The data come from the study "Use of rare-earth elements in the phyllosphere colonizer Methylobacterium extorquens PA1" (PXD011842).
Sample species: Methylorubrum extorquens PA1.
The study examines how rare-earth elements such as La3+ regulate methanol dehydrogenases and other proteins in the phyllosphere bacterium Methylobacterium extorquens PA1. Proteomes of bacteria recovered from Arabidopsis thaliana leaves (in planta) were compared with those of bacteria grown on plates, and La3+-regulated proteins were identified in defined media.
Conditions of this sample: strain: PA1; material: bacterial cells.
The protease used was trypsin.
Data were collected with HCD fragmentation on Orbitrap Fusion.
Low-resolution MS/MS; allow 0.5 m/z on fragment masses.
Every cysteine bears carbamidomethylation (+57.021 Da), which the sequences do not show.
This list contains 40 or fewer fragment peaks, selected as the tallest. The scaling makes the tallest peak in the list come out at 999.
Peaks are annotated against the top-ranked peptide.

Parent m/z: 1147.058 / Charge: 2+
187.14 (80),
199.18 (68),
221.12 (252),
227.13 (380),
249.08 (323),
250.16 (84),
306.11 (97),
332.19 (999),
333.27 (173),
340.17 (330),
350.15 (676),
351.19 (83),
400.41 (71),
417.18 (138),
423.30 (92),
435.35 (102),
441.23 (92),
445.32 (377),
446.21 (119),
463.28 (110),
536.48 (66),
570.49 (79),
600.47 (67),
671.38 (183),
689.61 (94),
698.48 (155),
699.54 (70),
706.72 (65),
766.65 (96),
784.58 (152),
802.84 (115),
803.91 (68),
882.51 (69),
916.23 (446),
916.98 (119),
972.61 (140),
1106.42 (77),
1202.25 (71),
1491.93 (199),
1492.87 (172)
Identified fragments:
221.12 → a2
249.08 → b2
332.19 → b3-H2O
350.15 → b3
351.19 → b3 M+1
435.35 → a4
445.32 → b4-H2O
446.21 → b4-H2O M+1
463.28 → b4
671.38 → b6-H2O
689.61 → b6
698.48 → y6
699.54 → y6 M+1
784.58 → b7-H2O
802.84 → b7 or y14 2+
882.51 → y8
916.23 → y16 2+
972.61 → y17 2+
1491.93 → y13
1492.87 → y13 M+1
Suggested sequence: TFTLPELPYAYDALGPYM[+15.9949]SK (high)
Mods: oxidation on M18
Elemental formula: C108H157N21O32S
Theoretical neutral mass: 2292.1024 Da
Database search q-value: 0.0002
From protein: Superoxide dismutase (sodB, A0A1S1P2J3)
Protein positions: 2-21
Taxon: Methylorubrum extorquens
Stretches of unproven order: T1-F2, P5-E6, P8-D12, A13-L14, G15-K20